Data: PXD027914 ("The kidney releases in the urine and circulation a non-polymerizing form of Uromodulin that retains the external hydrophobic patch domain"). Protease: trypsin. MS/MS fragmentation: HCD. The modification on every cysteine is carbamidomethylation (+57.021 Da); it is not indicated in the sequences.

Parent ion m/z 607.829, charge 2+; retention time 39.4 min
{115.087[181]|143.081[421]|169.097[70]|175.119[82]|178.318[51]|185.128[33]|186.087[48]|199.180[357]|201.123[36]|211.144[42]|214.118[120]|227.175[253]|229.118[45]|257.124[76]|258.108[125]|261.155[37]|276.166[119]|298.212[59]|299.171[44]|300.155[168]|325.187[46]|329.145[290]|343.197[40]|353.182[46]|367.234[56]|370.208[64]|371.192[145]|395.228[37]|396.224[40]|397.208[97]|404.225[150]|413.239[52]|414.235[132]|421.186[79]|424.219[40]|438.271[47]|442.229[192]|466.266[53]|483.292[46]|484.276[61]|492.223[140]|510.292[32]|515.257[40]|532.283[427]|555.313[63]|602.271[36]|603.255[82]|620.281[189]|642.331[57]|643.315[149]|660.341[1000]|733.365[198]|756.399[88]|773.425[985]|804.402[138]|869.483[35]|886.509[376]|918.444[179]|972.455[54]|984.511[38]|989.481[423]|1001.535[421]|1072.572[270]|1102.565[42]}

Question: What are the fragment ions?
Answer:
m/z 175.119: y1 +R
m/z 276.166: y2 +T
m/z 404.225: y3 +Q
m/z 532.283: y4 +Q
m/z 660.341: y5 +Q
m/z 773.425: y6 +L
m/z 886.509: y7 +L
m/z 1001.535: y8 +D
m/z 1072.572: y9 +A
m/z 143.081: b2 +AA
m/z 214.118: b3 +A
m/z 329.145: b4 +D
m/z 442.229: b5 +L
m/z 555.313: b6 +L
m/z 515.257: y4-NH3
m/z 642.331: y5-H2O
m/z 643.315: y5-NH3
m/z 756.399: y6-NH3
m/z 869.483: y7-NH3
m/z 984.511: y8-NH3
m/z 424.219: b5-H2O
m/z 115.087: a2
m/z 414.235: a5
m/z 201.123: int. DL-CO
m/z 229.118: int. DL
m/z 257.124: int. QQ
m/z 258.108: int. AAD
m/z 300.155: int. ADL
m/z 370.208: int. LQQ
m/z 371.192: int. AADL
m/z 413.239: int. ADLL

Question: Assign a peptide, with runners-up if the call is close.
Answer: AAADLLQQQTR
Conf.: 99%
Probably mixed in: LLANAIQACNK (2+), giving b2 227.175, y2 261.155, b3 298.212, y3 421.186, b5 483.292, y4 492.223, y5 620.281, y6 733.365, y7 804.402, y8 918.444, y9 989.481, y10 1102.565